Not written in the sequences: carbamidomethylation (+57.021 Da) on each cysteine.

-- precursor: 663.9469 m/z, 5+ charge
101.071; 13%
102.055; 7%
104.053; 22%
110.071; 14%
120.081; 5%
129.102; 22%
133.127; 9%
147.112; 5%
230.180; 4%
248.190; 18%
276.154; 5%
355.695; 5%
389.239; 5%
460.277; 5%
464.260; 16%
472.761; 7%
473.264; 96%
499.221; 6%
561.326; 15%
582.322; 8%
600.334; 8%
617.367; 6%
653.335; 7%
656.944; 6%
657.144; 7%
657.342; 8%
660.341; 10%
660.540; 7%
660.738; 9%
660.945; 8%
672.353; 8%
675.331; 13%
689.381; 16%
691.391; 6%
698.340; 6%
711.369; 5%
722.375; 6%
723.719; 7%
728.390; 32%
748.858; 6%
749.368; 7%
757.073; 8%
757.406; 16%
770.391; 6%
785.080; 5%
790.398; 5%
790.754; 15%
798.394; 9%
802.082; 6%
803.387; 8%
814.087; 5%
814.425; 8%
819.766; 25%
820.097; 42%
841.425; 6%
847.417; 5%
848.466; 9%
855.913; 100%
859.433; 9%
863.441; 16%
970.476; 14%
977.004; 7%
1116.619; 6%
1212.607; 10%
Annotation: 147.112 is y1; 276.154 is y2; 389.239 is y3; 460.277 is y4; 561.326 is y5; 689.381 is y6; 1116.619 is y10; 691.391 is y12 2+; 977.004 is y17 2+; 757.073 is y20 3+; 790.754 is y21 3+; 819.766 is y22 3+; 863.441 is y23 3+; 600.334 is b5; 728.390 is b6; 859.433 is b7; 129.102 is y1-H2O; 672.353 is y6-NH3; 582.322 is b5-H2O; 711.369 is b6-NH3; 355.695 is b6-H2O 2+; 841.425 is b7-H2O; 660.341 is precursor-H2O 5+; 660.540 is precursor-NH3 5+; 101.071 is Imm-Q; 102.055 is Imm-E; 104.053 is Imm-M; 110.071 is Imm-H; 660.738 is precursor-NH3 5+ M+1; 757.406 is y20 3+ M+1; 820.097 is y22 3+ M+1
Hits:
#1 KLQETQMSTTSKLEEAEHKVQSLQTALEK [99%]
Calculated mass: 3314.7028 Da; Error: -1.4 ppm; Explained intensity: 46%; Protein match: Homeobox protein cut-like 1 (CUX1, P39880); Organism: Homo sapiens; Precursor neutral mass: 3314.698 Da

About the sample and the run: In terms of species, the sample is from Homo sapiens. Conditions of this sample: extract: whole proteome; method: triplex SILAC (light/medium/heavy), basic reversed-phase fractionation, Q Exactive; silac mix: light lenalidomide 1 uM, medium lenalidomide 10 uM, heavy DMSO; fraction: 06. Proteins were proteolysed with trypsin. Fragmented using HCD.